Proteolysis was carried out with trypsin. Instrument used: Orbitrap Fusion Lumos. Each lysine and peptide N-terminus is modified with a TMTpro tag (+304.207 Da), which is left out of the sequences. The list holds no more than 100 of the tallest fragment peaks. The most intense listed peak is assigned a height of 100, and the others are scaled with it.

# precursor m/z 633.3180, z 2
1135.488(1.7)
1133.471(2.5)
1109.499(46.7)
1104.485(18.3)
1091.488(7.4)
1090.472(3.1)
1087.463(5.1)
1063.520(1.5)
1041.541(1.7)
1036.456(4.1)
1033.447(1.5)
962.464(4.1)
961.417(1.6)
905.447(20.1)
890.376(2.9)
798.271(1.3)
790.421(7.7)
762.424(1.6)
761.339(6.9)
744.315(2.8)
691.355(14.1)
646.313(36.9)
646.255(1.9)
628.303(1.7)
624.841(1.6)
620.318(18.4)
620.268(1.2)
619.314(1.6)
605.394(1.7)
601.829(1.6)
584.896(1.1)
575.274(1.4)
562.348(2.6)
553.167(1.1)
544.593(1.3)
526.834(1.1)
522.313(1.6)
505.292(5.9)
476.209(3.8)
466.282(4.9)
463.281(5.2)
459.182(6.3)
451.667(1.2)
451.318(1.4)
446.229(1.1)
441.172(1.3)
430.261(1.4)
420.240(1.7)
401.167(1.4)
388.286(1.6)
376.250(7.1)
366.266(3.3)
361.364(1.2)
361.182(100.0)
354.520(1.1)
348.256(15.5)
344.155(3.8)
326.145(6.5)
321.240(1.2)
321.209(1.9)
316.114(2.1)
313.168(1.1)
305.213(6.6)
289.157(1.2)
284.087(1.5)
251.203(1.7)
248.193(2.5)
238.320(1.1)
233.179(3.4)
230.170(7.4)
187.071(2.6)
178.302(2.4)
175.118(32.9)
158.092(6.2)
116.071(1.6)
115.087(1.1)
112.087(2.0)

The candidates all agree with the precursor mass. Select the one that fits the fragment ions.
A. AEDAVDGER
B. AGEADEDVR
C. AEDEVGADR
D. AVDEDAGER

A = AEDAVDGER.

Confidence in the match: 0.99
Annotated peaks: y1 175.118 | y3 361.182 | y4 476.209 | y5 575.274 | y6 646.313 | y7 761.339 | y8 890.376 | b1 376.250 | b2 505.292 | b3 620.318 | b4 691.355 | b5 790.421 | b6 905.447 | b7 962.464 | y1-NH3 158.092 | y3-NH3 344.155 | y4-NH3 459.182 | y6-H2O 628.303 | y7-NH3 744.315 | a1 348.256 | a5 762.424 | internal-DA 187.071 | internal-EDA 316.114 | internal-DAVD 401.167 | imm. R-NH3 112.087 | intact tag 305.213